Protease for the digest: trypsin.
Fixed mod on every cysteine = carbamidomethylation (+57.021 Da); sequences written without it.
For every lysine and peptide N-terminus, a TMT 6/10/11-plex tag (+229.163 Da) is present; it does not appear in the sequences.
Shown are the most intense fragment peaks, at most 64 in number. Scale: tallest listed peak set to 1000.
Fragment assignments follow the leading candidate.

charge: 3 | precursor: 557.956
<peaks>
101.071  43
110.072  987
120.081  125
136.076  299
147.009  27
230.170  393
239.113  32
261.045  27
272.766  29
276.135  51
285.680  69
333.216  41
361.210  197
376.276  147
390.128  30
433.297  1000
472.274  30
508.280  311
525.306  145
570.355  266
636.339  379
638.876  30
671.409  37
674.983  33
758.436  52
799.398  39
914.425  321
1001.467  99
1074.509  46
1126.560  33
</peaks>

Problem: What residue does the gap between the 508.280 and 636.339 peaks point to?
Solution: Measured gap 128.059 versus residue mass 128.059: a match to glutamine (Q).

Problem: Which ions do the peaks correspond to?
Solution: y2 433.30, imm H 110.07, cleaved tag 230.17, b3 636.34, b5 914.43, b2 508.28, imm Y 136.08, y3 570.36, b1 361.21, y1 376.28, imm F 120.08, b6 1001.47, y3^2+ 285.68, y5 758.44, internal FQ 276.14, imm Q 101.07, a1 333.22, b4 799.40, y4 671.41, internal TH 239.11

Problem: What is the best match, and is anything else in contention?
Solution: MFQYDSTHGK
Match confidence: 99%

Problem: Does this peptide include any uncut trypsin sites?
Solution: None.

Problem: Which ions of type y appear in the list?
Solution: y1, y2, y3, y4 and y5.